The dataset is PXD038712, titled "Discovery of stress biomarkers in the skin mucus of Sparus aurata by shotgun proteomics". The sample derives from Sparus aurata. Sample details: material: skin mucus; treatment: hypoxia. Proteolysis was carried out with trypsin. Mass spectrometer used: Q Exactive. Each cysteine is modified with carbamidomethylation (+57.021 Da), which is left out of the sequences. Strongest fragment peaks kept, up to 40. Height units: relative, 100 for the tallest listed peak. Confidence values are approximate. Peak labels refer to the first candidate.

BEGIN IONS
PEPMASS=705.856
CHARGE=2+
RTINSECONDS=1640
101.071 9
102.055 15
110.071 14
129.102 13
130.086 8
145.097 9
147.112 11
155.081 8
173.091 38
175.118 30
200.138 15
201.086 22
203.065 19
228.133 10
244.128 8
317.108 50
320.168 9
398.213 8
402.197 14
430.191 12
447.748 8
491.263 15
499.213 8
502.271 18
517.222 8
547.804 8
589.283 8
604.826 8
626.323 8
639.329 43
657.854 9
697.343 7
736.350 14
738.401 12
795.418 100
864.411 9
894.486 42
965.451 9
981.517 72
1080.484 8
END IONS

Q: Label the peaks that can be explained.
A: 175.118 [y1 +R] | 502.271 [y4 +NNV] | 639.329 [y5 +H] | 738.401 [y6 +V] | 795.418 [y7 +G] | 398.213 [y7(2+)] | 894.486 [y8 +V] | 447.748 [y8(2+)] | 981.517 [y9 +S] | 491.263 [y9(2+)] | 547.804 [y10(2+) +L] | 604.826 [y11(2+) +N] | 203.065 [b2 +SD] | 317.108 [b3 +N] | 430.191 [b4 +L] | 517.222 [b5 +S] | 499.213 [b5-H2O] | 402.197 [a4] | 697.343 [precursor-NH3(2+)] | 200.138 [internal NL-CO] | 228.133 [internal NL] | 244.128 [internal SVG] | 110.071 [immonium H]

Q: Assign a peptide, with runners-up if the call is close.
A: SDNLSVGVHNNVR
Match probability: 99%
Next best: nothing close

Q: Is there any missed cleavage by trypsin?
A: None.